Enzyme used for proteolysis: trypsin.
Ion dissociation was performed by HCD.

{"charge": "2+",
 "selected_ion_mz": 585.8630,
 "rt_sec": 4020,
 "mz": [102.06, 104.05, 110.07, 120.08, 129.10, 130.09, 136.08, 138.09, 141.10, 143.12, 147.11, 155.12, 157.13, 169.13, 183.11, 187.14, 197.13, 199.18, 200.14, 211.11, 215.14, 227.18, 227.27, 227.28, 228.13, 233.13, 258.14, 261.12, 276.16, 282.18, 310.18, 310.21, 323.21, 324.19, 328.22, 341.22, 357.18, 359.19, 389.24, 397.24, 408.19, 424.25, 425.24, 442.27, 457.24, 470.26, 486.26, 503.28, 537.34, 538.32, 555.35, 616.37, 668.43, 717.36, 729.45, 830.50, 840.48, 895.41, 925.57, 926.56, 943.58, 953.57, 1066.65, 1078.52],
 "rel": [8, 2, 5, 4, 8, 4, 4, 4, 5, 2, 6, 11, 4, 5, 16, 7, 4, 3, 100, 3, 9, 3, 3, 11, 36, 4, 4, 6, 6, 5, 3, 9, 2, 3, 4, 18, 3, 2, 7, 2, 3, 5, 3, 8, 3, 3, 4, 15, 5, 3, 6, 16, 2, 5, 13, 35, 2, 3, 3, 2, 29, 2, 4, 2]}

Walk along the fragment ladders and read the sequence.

Precursor (2+) at m/z 585.8630: neutral mass 1169.711 Da.

The y series is read from the C-terminus and starts from water plus a proton (19.018):
y1 147.11: +128.09 = K
y2 276.16: +129.05 = E
y3 389.24: +113.08 = L/I
y4 503.28: +114.04 = N
y5 616.37: +113.09 = L/I
y6 729.45: +113.08 = L/I
y7 830.50: +101.05 = T
y8 943.58: +113.08 = L/I
How far from the last y ion to MH+? 227.14 = a gap consistent with A + R, or L/I + N, or Q + V

b series, read from the N-terminus, beginning at a proton (1.007):
b2 228.13: +227.12 = a gap consistent with A + R, or L/I + N, or Q + V
b3 341.22: +113.09 = L/I
b4 442.27: +101.05 = T
b5 555.35: +113.08 = L/I
b6 668.43: +113.08 = L/I

Result: (227.12 Da)LTLLNLEK, incomplete where a mass is shown. L is written for L/I.

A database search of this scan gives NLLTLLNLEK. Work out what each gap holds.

227.12: NL, 227.127 by calculation
Peptide mass: 1169.702 Da (calculated).

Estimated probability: 0.90
Identified fragments:
immonium E	102.06
y1-H2O	129.10
y1-NH3	130.09
y1	147.11
LT-CO internal	187.14
LT-H2O internal	197.13
LL-CO internal	199.18
a2	200.14
b2-NH3	211.11
LT internal	215.14
LL internal	227.18
b2	228.13
y2-H2O	258.14
y2	276.16
LLT-H2O internal	310.21
b3-H2O	323.21
b3-NH3	324.19
LLT internal	328.22
b3	341.22
NLE internal	357.18
y3	389.24
b4-H2O	424.25
b4-NH3	425.24
b4	442.27
LNLE internal	470.26
y4-NH3	486.26
y4	503.28
b5-H2O	537.34
b5-NH3	538.32
b5	555.35
y5	616.37
b6	668.43
y6	729.45
y7	830.50
y8-H2O	925.57
y8-NH3	926.56
y8	943.58